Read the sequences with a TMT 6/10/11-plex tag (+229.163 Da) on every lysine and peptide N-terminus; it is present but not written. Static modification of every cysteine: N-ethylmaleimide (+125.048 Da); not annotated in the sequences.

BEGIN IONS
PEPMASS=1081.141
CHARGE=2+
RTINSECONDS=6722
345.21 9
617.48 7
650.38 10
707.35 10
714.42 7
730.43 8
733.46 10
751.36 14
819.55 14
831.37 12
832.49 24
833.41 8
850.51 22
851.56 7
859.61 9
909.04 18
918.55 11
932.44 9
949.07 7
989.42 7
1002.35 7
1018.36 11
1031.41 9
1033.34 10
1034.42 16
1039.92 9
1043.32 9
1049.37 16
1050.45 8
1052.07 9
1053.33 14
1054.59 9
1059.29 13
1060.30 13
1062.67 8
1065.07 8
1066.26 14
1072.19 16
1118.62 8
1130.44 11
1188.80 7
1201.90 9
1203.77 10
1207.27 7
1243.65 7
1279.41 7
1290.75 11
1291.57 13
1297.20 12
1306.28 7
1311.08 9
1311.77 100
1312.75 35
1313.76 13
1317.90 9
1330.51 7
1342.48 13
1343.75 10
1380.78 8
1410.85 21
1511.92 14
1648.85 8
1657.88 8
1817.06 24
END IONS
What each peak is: 617.48: y3 +LQK, 730.43: y4 +L, 859.61: y5 +E, 1311.77: y9, 1410.85: y10 +V, 1511.92: y11 +T, 1648.85: y12 +H, 1817.06: y14 +PA, 909.04: y14(2+), 345.21: b1 +D, 650.38: b4 +PAH, 751.36: b5 +T, 850.51: b6 +V, 1657.88: b13, 733.46: b5-18, 832.49: b6-18, 1072.19: precursor-18(2+), 833.41: b6-18 M+1, 851.56: b6 M+1, 1312.75: y9 M+1
Assignment: DPAHTVPELIELLQK
Confidence: near certain, 99%
Modifications: only the fixed ones
Elemental formula: C93[13C]8H167N21[15N]2O28
Explained intensity: 46%
Bond coverage: 9 of 14
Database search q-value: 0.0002
Observed mass: 2160.267 Da
Order taken from the database: P2-A3, P7-I10, Q14-K15

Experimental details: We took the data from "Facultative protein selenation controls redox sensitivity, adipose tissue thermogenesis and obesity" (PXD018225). The material is from Mus musculus. Peptides were produced with trypsin as the protease. Instrument = LTQ Orbitrap Velos; fragmentation = CID. MS2 resolution: low (0.5 m/z tolerance).